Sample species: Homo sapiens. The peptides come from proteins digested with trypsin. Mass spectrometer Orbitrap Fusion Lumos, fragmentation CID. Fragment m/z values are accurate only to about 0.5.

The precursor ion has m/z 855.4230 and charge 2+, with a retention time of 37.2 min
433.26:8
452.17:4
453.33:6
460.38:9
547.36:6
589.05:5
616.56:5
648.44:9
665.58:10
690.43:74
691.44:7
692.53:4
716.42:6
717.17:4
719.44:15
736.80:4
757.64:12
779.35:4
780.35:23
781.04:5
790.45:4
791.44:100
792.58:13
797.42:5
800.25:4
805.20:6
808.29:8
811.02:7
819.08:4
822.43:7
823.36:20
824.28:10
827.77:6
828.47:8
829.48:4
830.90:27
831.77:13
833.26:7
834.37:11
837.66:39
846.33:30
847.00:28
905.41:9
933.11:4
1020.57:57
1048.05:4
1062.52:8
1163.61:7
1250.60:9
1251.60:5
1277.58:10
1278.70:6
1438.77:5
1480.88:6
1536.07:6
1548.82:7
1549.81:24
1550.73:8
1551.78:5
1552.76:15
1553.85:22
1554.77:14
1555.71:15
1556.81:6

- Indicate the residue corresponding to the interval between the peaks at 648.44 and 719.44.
  Spacing 71.00 -> alanine (A), residue mass 71.04.

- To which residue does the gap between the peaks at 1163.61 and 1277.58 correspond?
  Between the peaks lies a gap of 113.97, matching asparagine (N), for which the residue mass is 114.04.

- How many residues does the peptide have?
  12 residues in total.

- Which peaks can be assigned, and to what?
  {"460.38": "y4", "690.43": "y6", "1062.52": "y9", "1163.61": "y10", "1277.58": "y11", "433.26": "b1", "547.36": "b2", "648.44": "b3", "719.44": "b4", "905.41": "b5", "1020.57": "b6", "1250.60": "b8", "1438.77": "b10", "846.33": "precursor-H2O^2", "1251.60": "b8+i", "1278.70": "y11+i"}

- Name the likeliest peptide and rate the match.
  #1 (+304.21)-QNTAWDTETSPR (confident)

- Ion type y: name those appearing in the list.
  y4, y6, y9, y10 and y11.